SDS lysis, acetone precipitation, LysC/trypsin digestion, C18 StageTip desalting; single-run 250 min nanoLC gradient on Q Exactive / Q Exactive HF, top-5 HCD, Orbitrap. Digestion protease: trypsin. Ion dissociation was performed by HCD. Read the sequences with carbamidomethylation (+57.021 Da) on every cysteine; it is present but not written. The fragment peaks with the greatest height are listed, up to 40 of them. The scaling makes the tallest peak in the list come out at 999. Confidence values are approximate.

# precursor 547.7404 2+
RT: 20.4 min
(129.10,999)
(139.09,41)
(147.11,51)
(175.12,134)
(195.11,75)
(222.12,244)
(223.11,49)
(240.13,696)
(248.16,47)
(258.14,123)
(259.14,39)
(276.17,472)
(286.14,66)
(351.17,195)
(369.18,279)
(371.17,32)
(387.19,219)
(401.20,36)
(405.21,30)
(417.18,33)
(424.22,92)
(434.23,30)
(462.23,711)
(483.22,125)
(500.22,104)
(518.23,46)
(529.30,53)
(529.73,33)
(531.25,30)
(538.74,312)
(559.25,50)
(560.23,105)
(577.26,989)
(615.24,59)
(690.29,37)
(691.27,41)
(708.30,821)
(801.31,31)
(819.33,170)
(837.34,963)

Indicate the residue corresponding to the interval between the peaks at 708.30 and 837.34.
The difference is 129.04, which corresponds to glutamate (E), residue mass 129.04.

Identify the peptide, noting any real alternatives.
EKEMN[Deamidated]GETR
How sure: 99%

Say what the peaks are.
- y1, 175.12
- y2, 276.17
- y3, 405.21
- y4, 462.23
- y5, 577.26
- y6, 708.30
- y7, 837.34
- y8(2+), 483.22
- b2, 258.14
- b3, 387.19
- b4, 518.23
- y2-17, 259.14
- y4-17(2+), 223.11
- y5-18, 559.25
- y5-17, 560.23
- y6-17, 691.27
- b2-18, 240.13
- b3-18, 369.18
- b4-18, 500.22
- b5-18, 615.24
- b7-18, 801.31
- prec-18(2+), 538.74

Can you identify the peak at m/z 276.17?
It is y2 at m/z 276.17: the last 2 residues (TR), charge 1+.

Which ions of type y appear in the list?
y1, y2, y3, y4, y5, y6, y7 and y8.

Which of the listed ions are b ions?
b2, b3 and b4.

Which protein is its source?
Nucleolar RNA helicase 2 (DDX21, Q9NR30), residues 136 to 144.